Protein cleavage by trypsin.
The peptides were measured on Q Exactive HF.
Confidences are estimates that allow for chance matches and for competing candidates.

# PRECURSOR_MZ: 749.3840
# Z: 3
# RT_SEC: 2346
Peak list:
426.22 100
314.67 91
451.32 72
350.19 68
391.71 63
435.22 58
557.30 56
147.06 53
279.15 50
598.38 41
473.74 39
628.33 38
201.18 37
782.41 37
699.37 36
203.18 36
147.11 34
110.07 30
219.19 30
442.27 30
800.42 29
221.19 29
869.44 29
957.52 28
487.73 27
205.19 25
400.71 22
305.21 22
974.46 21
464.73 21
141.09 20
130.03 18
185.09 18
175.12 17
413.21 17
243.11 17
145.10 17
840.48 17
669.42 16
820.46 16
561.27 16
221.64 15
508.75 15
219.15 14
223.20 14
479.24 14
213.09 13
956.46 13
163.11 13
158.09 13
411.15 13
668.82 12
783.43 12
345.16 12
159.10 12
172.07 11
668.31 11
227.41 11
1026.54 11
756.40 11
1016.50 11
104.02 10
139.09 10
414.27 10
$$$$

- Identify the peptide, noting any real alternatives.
  [iTRAQ8plex]-HDAATC[Propionamide]FVDAGNAFK[iTRAQ8plex]
Confidence: high, 90%
Lower-ranked matches: none

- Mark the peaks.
  y1 +K[iTRAQ8plex] at 451.32; y2 +F at 598.38; y3 +A at 669.42; y5 +GN at 840.48; y7 +DA at 1026.54; b1 +[iTRAQ8plex]-H at 442.27; b1²⁺ at 221.64; b2 +D at 557.30; b2²⁺ at 279.15; b3 +A at 628.33; b3²⁺ at 314.67; b4 +A at 699.37; b4²⁺ at 350.19; b5 +T at 800.42; b5²⁺ at 400.71; b6 +C[Propionamide] at 974.46; b6²⁺ at 487.73; b7²⁺ +F at 561.27; b9²⁺ +VD at 668.31; b5-H2O at 782.41; b5-H2O²⁺ at 391.71; b6-H2O at 956.46; a1 at 414.27; internal GN at 172.07; internal AGN at 243.11; imm H at 110.07

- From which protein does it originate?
  NSF attachment protein alpha (NAPA, A0A452FTQ1), residues 79 to 93 (other genes whose proteins hold it: 3).